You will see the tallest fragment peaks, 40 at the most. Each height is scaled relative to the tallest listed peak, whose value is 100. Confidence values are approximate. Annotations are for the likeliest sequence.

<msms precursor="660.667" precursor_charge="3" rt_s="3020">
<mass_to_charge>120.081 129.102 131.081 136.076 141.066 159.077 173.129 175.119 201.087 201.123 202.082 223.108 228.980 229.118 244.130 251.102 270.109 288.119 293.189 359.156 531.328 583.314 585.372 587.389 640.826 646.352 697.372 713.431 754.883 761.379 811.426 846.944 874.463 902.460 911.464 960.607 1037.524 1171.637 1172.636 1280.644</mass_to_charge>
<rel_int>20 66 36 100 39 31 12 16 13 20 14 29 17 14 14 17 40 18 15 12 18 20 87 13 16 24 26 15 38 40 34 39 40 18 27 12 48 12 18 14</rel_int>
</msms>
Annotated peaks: 129.102 = y1-H2O; 131.081 = a2; 136.076 = Y immonium; 141.066 = b2-H2O; 159.077 = b2; 201.087 = internal EA; 201.123 = internal LD-CO; 229.118 = internal LD; 244.130 = internal DK; 270.109 = b3-H2O; 288.119 = b3; 359.156 = b4; 531.328 = y4; 583.314 = y9++; 640.826 = y10++; 646.352 = y5; 697.372 = y11++; 754.883 = y12++; 761.379 = y6; 811.426 = y13++; 846.944 = y14++; 874.463 = y7; 902.460 = y15-H2O++; 911.464 = y15++; 1037.524 = y8; 1280.644 = y10
Candidate peptides:
#1 GTEALDLDKYLDDEVRK	99%
Theoretical neutral mass: 1978.9848 Da; Explained intensity: 73%; Precursor neutral mass: 1978.979 Da; Order taken from the database: G1-T2, E14-K17

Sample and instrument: Digestion protease: trypsin. Measured on Orbitrap Exploris 480 (HCD).